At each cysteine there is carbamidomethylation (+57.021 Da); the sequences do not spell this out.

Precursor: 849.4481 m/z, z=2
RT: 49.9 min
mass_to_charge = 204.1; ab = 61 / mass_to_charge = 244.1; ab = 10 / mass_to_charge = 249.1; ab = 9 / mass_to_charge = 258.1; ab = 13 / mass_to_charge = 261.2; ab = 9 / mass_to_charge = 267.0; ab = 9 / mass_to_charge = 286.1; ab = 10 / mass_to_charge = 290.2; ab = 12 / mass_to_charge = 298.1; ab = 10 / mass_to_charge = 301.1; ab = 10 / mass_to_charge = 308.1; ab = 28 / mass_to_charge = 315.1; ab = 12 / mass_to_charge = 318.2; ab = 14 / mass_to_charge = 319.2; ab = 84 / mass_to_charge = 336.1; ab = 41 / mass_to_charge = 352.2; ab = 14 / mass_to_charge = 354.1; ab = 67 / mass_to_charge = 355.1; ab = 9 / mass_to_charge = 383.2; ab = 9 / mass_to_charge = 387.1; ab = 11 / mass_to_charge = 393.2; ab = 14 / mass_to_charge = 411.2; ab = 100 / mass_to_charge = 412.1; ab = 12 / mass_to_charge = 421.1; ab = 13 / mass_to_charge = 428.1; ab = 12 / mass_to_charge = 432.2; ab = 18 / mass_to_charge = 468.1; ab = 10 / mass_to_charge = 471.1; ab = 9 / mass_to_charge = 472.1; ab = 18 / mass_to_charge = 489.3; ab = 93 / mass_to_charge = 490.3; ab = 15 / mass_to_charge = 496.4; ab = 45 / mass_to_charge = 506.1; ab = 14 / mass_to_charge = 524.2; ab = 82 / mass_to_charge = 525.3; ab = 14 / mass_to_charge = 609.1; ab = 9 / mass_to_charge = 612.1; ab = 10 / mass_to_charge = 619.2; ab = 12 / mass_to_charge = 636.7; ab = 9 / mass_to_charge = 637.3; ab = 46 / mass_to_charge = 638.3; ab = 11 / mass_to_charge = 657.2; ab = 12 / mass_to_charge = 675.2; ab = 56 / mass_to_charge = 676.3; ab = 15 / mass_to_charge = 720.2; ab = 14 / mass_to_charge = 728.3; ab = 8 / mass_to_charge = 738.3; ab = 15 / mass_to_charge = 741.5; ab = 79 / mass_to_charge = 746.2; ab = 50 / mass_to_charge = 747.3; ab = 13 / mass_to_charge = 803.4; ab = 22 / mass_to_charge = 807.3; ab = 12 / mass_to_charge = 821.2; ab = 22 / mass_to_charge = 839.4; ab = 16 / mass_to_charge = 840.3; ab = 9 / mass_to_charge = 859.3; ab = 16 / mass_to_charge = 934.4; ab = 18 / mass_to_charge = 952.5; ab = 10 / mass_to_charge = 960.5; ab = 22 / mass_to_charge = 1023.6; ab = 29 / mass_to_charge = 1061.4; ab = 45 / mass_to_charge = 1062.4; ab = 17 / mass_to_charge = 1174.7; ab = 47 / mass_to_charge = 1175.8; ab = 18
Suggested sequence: SEHGLLTTIAWGIDGK (99%)
Monoisotopic mass: 1696.8784 Da
Error: +1.9 ppm
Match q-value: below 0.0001
Source protein: Glycerol kinase (glpK, P18157)
Residues the ladder does not order: S1-E2, G15-K16
Peak assignments:
mass_to_charge = 204.1; ab = 61; ion = y2 / mass_to_charge = 244.1; ab = 10; ion = ? / mass_to_charge = 249.1; ab = 9; ion = ? / mass_to_charge = 258.1; ab = 13; ion = ? / mass_to_charge = 261.2; ab = 9; ion = ? / mass_to_charge = 267.0; ab = 9; ion = ? / mass_to_charge = 286.1; ab = 10; ion = ? / mass_to_charge = 290.2; ab = 12; ion = ? / mass_to_charge = 298.1; ab = 10; ion = ? / mass_to_charge = 301.1; ab = 10; ion = y3-H2O / mass_to_charge = 308.1; ab = 28; ion = ? / mass_to_charge = 315.1; ab = 12; ion = ? / mass_to_charge = 318.2; ab = 14; ion = ? / mass_to_charge = 319.2; ab = 84; ion = y3 / mass_to_charge = 336.1; ab = 41; ion = b3-H2O / mass_to_charge = 352.2; ab = 14; ion = ? / mass_to_charge = 354.1; ab = 67; ion = b3 / mass_to_charge = 355.1; ab = 9; ion = b3 M+1 / mass_to_charge = 383.2; ab = 9; ion = ? / mass_to_charge = 387.1; ab = 11; ion = ? / mass_to_charge = 393.2; ab = 14; ion = b4-H2O / mass_to_charge = 411.2; ab = 100; ion = b4 / mass_to_charge = 412.1; ab = 12; ion = b4 M+1 / mass_to_charge = 421.1; ab = 13; ion = ? / mass_to_charge = 428.1; ab = 12; ion = ? / mass_to_charge = 432.2; ab = 18; ion = y4 / mass_to_charge = 468.1; ab = 10; ion = ? / mass_to_charge = 471.1; ab = 9; ion = ? / mass_to_charge = 472.1; ab = 18; ion = ? / mass_to_charge = 489.3; ab = 93; ion = y5 / mass_to_charge = 490.3; ab = 15; ion = y5 M+1 / mass_to_charge = 496.4; ab = 45; ion = ? / mass_to_charge = 506.1; ab = 14; ion = b5-H2O / mass_to_charge = 524.2; ab = 82; ion = b5 / mass_to_charge = 525.3; ab = 14; ion = b5 M+1 / mass_to_charge = 609.1; ab = 9; ion = ? / mass_to_charge = 612.1; ab = 10; ion = ? / mass_to_charge = 619.2; ab = 12; ion = b6-H2O / mass_to_charge = 636.7; ab = 9; ion = ? / mass_to_charge = 637.3; ab = 46; ion = b6 / mass_to_charge = 638.3; ab = 11; ion = b6 M+1 / mass_to_charge = 657.2; ab = 12; ion = ? / mass_to_charge = 675.2; ab = 56; ion = y6 / mass_to_charge = 676.3; ab = 15; ion = y6 M+1 / mass_to_charge = 720.2; ab = 14; ion = ? / mass_to_charge = 728.3; ab = 8; ion = ? / mass_to_charge = 738.3; ab = 15; ion = b7 / mass_to_charge = 741.5; ab = 79; ion = y14^2 / mass_to_charge = 746.2; ab = 50; ion = y7 / mass_to_charge = 747.3; ab = 13; ion = y7 M+1 / mass_to_charge = 803.4; ab = 22; ion = ? / mass_to_charge = 807.3; ab = 12; ion = ? / mass_to_charge = 821.2; ab = 22; ion = ? / mass_to_charge = 839.4; ab = 16; ion = b8 / mass_to_charge = 840.3; ab = 9; ion = ? / mass_to_charge = 859.3; ab = 16; ion = y8 / mass_to_charge = 934.4; ab = 18; ion = ? / mass_to_charge = 952.5; ab = 10; ion = b9 / mass_to_charge = 960.5; ab = 22; ion = y9 / mass_to_charge = 1023.6; ab = 29; ion = b10 / mass_to_charge = 1061.4; ab = 45; ion = y10 / mass_to_charge = 1062.4; ab = 17; ion = y10 M+1 / mass_to_charge = 1174.7; ab = 47; ion = y11 / mass_to_charge = 1175.8; ab = 18; ion = y11 M+1

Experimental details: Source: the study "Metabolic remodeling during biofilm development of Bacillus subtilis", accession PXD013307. The material is from Bacillus subtilis subsp. subtilis NCIB 3610 = ATCC 6051 = DSM 10. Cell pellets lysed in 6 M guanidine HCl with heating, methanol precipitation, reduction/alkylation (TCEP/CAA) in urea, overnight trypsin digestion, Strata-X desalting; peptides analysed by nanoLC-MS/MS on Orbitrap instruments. Sample details: strain: NCIB 3610; material: pellicle biofilm cells; time: 32 h. The digest was prepared with trypsin. Peptides were fragmented with HCD. Low-resolution MS/MS; allow 0.5 m/z on fragment masses.